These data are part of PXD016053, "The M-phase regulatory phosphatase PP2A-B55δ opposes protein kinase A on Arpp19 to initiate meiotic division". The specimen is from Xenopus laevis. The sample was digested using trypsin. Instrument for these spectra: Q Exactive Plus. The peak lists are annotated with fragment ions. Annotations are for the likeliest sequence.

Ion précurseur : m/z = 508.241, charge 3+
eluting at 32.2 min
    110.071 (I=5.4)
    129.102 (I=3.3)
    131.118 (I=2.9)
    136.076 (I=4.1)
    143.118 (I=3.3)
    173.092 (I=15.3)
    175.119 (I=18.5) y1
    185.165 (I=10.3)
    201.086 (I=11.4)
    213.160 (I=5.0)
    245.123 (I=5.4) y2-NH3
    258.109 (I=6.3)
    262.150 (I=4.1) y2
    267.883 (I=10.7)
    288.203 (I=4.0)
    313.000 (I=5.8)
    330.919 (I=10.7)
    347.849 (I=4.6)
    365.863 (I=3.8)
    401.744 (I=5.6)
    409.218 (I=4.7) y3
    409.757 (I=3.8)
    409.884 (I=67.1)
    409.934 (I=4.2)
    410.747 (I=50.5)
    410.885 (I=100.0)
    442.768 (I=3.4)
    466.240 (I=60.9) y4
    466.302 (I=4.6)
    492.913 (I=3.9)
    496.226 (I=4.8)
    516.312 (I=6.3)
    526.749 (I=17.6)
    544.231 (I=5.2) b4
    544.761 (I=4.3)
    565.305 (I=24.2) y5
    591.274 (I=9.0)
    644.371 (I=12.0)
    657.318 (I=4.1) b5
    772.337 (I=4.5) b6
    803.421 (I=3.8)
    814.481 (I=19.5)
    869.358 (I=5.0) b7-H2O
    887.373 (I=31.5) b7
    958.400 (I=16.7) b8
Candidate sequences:
#1 EREELDDAVGFSR (confidence 0.99)
Formula: C63H99N19O25 | Explained intensity: 30% | Bond coverage: 9 of 12 | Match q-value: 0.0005 | Neutral mass: 1521.701 Da | Order not shown by the fragments: E1-E4